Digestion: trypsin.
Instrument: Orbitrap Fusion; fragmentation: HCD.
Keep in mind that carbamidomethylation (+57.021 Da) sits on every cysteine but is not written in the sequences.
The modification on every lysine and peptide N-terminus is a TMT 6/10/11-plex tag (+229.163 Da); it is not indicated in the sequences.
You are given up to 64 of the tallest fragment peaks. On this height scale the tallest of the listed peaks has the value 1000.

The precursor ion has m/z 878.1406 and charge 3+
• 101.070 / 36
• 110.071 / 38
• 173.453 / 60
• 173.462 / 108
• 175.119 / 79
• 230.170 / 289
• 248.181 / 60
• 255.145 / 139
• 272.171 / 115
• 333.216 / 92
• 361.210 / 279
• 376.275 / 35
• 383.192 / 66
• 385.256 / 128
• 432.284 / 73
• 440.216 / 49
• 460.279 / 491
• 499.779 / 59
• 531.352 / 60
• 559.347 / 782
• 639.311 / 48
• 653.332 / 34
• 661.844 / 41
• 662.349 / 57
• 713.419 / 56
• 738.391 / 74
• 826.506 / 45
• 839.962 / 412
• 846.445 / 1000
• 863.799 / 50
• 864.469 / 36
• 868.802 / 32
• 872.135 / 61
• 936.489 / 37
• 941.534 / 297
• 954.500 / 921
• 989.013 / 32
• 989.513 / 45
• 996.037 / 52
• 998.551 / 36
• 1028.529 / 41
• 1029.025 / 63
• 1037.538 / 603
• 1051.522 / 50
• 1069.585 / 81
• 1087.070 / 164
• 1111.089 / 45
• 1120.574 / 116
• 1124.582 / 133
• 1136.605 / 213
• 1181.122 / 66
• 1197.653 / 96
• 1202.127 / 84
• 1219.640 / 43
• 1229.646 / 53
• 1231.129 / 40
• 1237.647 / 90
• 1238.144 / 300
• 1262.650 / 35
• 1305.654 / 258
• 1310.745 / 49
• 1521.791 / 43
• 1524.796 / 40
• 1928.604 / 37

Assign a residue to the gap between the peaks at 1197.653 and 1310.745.
They sit 113.092 apart, and that matches leucine or isoleucine (L/I) (residue mass 113.084).

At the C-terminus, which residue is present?
Arginine, symbol R.

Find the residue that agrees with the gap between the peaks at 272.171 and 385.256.
Observed 113.085, residue mass 113.084, matched to leucine or isoleucine (L/I).

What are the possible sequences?
MVVPGLDGAQIPRDPSQQELPR - near certain, 99%

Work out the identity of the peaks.
846.445 [y15^2] | 954.500 [y8] | 559.347 [b3] | 1037.538 [y19^2] | 460.279 [b2] | 839.962 [b14^2] | 941.534 [b7] | 230.170 [tag ion] | 361.210 [b1] | 1305.654 [y11-NH3] | 1136.605 [y21^2] | 1087.070 [y20^2] | 255.145 [y2-NH3] | 1124.582 [b19^2] | 385.256 [y3] | 272.171 [y2] | 1197.653 [b10] | 333.216 [a1] | 1069.585 [b9] | 175.119 [y1] | 432.284 [a2] | 383.192 [int PGLD] | 1181.122 [b20^2] | 1029.025 [y19-NH3^2] | 872.135 [p-H2O^3] | 531.352 [a3] | 662.349 [y11^2+i] | 713.419 [b5] | 1229.646 [b21^2] | 996.037 [b17^2] | 1051.522 [y9-H2O] | 440.216 [int PGLDG] | 1310.745 [b11] | 989.513 [y18^2+i] | 826.506 [b6] | 661.844 [y11^2] | 1028.529 [y19-H2O^2] | 936.489 [y8-H2O] | 998.551 [b8] | 101.070 [immonium Q] | 653.332 [y11-NH3^2] | 989.013 [y18^2]

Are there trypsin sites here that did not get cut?
1, C-terminal to R13.

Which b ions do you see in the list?
b1, b2, b3, b5, b6, b7, b8, b9, b10, b11, b14, b17, b19, b20 and b21.

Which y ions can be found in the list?
y1, y2, y3, y8, y11, y15, y18, y19, y20 and y21.